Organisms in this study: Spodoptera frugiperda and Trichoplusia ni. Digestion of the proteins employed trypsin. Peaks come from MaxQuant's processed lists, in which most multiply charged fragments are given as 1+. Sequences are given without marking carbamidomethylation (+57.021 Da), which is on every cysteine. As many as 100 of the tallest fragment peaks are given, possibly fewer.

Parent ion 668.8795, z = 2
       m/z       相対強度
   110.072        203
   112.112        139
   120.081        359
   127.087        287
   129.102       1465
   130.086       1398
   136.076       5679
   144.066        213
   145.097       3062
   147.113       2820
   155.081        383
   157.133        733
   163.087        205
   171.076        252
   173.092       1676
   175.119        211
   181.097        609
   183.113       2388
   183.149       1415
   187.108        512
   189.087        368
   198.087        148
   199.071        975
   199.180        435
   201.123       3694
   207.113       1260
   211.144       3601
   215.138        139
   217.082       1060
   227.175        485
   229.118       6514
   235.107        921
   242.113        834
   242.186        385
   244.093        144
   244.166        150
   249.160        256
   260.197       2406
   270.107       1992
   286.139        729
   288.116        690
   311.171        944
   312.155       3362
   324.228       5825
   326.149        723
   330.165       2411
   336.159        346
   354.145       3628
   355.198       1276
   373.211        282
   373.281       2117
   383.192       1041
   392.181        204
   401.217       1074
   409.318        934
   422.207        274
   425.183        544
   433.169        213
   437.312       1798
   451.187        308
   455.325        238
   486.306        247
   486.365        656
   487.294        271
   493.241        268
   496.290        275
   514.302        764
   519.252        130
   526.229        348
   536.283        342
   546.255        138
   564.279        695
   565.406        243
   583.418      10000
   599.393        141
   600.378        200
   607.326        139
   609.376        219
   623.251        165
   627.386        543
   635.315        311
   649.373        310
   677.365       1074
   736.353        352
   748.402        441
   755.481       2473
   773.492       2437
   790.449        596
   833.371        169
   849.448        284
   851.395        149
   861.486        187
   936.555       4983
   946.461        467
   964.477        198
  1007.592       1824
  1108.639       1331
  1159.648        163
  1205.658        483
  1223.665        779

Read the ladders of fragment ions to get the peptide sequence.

The neutral mass of the precursor (m/z 668.8795, 2+) is 1335.744 Da.

y ladder from the C-terminus, baseline water + proton = 19.018:
y1 147.113: +128.095 = K
y2 260.197: +113.084 = L/I
y3 373.281: +113.084 = L/I
y4 486.365: +113.084 = L/I
y5 583.418: +97.053 = P
y6 773.492: +190.074 = W(+3.99)
y7 936.555: +163.063 = Y
y8 1007.592: +71.037 = A
y9 1108.639: +101.047 = T
y10 1223.665: +115.026 = D
Final y -> MH+: 113.09 = L/I

The b ladder begins at 1.007 (a proton) and is read from the N-terminus:
b2 229.118: +228.111 = a gap that fits D + L/I, or E + V, or M + P (order open)
b3 330.165: +101.047 = T
b(n) 851.395: +521.230 = an unassigned stretch
b(n) 964.477: +113.082 = L/I
Remaining mass between the last b ion and MH+ - H2O: 354.26 = an unassigned stretch

Peptide matched to the spectrum: LDTAYW(+3.99)PLLLK, computed mass 1335.744 Da. Note that the steps do not separate L from I.

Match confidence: 0.90
Peak annotations:
129.102: y1-H2O
130.086: y1-NH3
136.076: imm Y
145.097: int. TA-CO
147.113: y1
155.081: int. TA-H2O
173.092: int. TA
183.149: int. PL-CO
189.087: int. DT-CO
199.071: int. DT-H2O
199.180: int. LL-CO
201.123: a2
207.113: int. AY-CO
211.144: int. PL
217.082: int. DT
227.175: int. LL
229.118: b2
235.107: int. AY
242.186: y2-H2O
260.197: y2
312.155: b3-H2O
324.228: int. PLL
326.149: int. YW(+3.99)-CO
330.165: b3
354.145: int. YW(+3.99)
373.281: y3
383.192: b4-H2O
401.217: int. W(+3.99)PL
425.183: int. AYW(+3.99)
437.312: int. PLLL
486.365: y4
514.302: int. W(+3.99)PLL
526.229: int. TAYW(+3.99)
546.255: b5-H2O
564.279: int. YW(+3.99)PL
583.418: y5
773.492: y6
851.395: b7
936.555: y7
946.461: b8-H2O
964.477: b8
1007.592: y8
1108.639: y9
1205.658: y10-H2O
1223.665: y10